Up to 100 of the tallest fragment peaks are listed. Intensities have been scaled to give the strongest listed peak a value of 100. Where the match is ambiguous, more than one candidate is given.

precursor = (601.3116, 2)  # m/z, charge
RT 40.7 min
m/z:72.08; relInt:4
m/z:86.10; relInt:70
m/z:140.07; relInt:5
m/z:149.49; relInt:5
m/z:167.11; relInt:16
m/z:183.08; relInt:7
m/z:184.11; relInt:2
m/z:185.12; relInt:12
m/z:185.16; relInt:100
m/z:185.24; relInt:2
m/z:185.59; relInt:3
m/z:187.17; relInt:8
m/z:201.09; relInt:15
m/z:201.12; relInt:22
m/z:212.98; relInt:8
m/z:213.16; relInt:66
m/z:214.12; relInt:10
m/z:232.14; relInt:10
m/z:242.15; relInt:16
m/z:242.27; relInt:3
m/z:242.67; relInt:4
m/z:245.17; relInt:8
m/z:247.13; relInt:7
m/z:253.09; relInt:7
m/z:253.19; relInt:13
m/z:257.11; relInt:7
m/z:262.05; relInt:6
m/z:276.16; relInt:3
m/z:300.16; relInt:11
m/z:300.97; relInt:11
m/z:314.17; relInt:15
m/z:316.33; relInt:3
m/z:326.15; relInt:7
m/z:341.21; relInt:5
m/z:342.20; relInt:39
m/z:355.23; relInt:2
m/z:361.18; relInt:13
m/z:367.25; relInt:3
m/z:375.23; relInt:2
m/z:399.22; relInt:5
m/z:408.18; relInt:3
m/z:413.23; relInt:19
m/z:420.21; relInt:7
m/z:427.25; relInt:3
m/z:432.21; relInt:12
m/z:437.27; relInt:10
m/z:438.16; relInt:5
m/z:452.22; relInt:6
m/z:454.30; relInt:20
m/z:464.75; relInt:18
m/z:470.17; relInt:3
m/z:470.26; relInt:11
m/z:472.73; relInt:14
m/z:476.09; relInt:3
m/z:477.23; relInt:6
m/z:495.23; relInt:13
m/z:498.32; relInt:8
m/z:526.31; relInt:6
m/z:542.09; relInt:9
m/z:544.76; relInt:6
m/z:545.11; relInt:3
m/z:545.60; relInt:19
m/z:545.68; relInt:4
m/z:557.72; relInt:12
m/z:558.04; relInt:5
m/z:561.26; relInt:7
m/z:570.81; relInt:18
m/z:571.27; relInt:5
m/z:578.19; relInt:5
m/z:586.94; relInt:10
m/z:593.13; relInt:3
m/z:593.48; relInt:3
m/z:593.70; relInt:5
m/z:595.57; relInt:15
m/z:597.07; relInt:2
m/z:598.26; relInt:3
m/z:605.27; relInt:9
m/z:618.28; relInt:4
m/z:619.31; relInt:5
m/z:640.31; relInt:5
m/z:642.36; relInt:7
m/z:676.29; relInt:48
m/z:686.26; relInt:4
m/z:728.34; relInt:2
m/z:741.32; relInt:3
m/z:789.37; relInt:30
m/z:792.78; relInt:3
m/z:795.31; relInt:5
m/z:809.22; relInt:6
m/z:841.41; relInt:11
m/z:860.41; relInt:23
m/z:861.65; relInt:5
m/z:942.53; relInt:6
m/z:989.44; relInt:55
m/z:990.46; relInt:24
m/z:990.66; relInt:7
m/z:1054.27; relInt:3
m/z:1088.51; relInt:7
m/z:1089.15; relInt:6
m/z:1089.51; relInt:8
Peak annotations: 72.08 [imm. V]; 86.10 [imm. L/I]; 183.08 [internal EA-H2O]; 185.16 [a2]; 201.09 [internal EA]; 213.16 [b2]; 232.14 [y2]; 300.16 [internal VEA]; 314.17 [internal EAL]; 342.20 [b3]; 361.18 [y3]; 413.23 [b4]; 432.21 [y4]; 495.23 [y9++]; 526.31 [b5]; 544.76 [y10++]; 561.26 [y5]; 676.29 [y6]; 789.37 [y7]; 860.41 [y8]; 989.44 [y9]; 1088.51 [y10]; 1089.51 [y10 13C]
Assignment: IVEALDEAEGR 0.90
Modified residues: none
Calculated mass: 1200.5986 Da
Explained intensity: 51%
Protein: CBS domain-containing protein (HFX_1621, I3R517)
Residues: 52-62
Neutral mass: 1200.609 Da
Order not fixed by the main ion series: G10-R11

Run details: Sample organism: Haloferax mediterranei ATCC 33500. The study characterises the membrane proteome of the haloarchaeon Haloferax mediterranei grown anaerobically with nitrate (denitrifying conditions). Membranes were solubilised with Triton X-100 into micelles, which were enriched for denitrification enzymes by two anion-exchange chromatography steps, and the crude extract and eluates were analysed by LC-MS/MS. Conditions of this sample: strain: R-4 (ATCC 33500); material: membrane fraction (detergent micelles); genotype: wild type; treatment: anaerobic with 50 mM nitrate (denitrifying); time: 6 days anaerobic incubation; medium: 20% salt water with 0.5% yeast extract; extract: Triton X-100 solubilised membrane proteins; method: reversed-phase peptide LC, positive ESI QTOF, Auto MS/MS. Enzyme used for proteolysis: trypsin. The experiment used CID for fragmentation.